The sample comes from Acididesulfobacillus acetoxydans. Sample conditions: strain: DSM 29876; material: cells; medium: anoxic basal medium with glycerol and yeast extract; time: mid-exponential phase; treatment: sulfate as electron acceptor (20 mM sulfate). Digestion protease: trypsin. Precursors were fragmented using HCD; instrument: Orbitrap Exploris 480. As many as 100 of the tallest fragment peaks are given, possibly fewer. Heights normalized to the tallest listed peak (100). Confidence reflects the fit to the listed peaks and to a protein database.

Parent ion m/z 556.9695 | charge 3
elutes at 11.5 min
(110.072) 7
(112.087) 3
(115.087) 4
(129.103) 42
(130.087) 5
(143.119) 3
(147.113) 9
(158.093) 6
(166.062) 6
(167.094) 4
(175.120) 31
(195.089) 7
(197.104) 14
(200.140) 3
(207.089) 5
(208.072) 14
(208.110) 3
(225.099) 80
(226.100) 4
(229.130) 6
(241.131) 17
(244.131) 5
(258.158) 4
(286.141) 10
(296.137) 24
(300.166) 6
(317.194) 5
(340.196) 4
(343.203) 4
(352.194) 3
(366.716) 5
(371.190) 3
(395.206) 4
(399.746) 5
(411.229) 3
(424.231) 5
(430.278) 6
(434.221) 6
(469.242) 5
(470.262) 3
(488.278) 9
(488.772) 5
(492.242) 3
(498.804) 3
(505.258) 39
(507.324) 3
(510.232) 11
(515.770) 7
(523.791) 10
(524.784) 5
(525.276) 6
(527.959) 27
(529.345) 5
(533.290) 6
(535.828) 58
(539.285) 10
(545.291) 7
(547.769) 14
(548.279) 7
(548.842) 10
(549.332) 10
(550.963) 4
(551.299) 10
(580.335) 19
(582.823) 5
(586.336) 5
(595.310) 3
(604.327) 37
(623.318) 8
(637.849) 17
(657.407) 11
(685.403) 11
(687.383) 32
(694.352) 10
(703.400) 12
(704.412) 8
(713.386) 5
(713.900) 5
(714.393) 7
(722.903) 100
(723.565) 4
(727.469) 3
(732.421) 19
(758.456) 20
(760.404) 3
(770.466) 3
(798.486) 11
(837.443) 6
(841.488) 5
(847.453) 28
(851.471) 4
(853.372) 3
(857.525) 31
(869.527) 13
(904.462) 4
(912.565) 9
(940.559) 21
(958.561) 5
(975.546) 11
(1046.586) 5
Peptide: SHAVDLAKDKVAMQR [high, 99%]
Mods: none; Theoretical neutral mass: 1667.8777 Da; Precursor error: +5.4 ppm; Cleavages seen: 13 of 14; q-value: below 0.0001; Organism: Acididesulfobacillus acetoxydans; Precursor neutral mass: 1667.887 Da; Stretches of unproven order: M13-Q14
What each peak is: {"722.90": "y13^2", "225.10": "b2", "505.26": "y4", "604.33": "y5", "687.38": "y12^2", "175.12": "y1", "847.45": "y7", "527.96": "y14^3", "296.14": "b3", "580.34": "y10^2", "732.42": "y6", "637.85": "y11^2", "197.10": "a2", "510.23": "b5", "975.55": "y8", "694.35": "b7", "551.30": "p-17^3", "523.79": "y9^2", "286.14": "int. AVD", "488.28": "y8^2", "623.32": "b6", "110.07": "imm(H)", "714.39": "y13-17^2", "158.09": "y1-17", "434.22": "y3", "533.29": "b10^2", "1046.59": "y9", "366.72": "y6^2", "713.90": "y13-18^2", "582.82": "b11^2", "469.24": "b9^2", "424.23": "y7^2", "244.13": "int. KD", "207.09": "b2-18", "550.96": "p-18^3", "395.21": "b4", "200.14": "int. AK", "112.09": "imm(R-17)"}
Further peaks fit a co-eluting peptide: TRVTQVLAAR [z=2] - b2 258.16, y3 317.19, y4 430.28, y5 529.35, b5 586.34, y6 657.41, b6 685.40, y7 758.46, b7 798.49, y8 857.53, b8 869.53, b9 940.56